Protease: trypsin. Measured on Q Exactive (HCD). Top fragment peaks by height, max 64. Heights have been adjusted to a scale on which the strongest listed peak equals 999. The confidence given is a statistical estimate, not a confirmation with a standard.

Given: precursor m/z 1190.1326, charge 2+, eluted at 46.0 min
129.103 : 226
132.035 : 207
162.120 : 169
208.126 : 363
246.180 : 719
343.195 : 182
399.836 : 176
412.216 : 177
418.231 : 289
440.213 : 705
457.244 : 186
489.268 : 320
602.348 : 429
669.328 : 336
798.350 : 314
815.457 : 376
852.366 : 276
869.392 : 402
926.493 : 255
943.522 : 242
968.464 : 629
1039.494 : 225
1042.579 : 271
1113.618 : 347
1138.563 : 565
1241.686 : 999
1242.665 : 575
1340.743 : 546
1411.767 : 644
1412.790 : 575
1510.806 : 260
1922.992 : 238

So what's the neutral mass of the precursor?
2378.251 Da, where the mass equals 2 times (m/z − 1.00728).

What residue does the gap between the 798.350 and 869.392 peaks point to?
The two peaks differ by 71.042; this matches alanine (A), residue mass 71.037.

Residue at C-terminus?
Residue: lysine (K).

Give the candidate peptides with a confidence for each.
1. KDVNPDEAVAVGAAVQGGVLAGDVK (high)

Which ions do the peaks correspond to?
mz,ion
129.103,y1-18
246.180,y2
343.195,b3
418.231,y4
440.213,b4-17
457.244,b4
489.268,y5
602.348,y6
669.328,b6
798.350,b7
815.457,y9
852.366,b8-17
869.392,b8
926.493,y10-17
943.522,y10
968.464,b9
1039.494,b10
1042.579,y11
1113.618,y12
1138.563,b11
1241.686,y14
1340.743,y15
1411.767,y16
1922.992,y21

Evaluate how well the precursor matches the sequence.
Theoretical m/z = 1190.1294, thus error = +2.7 ppm.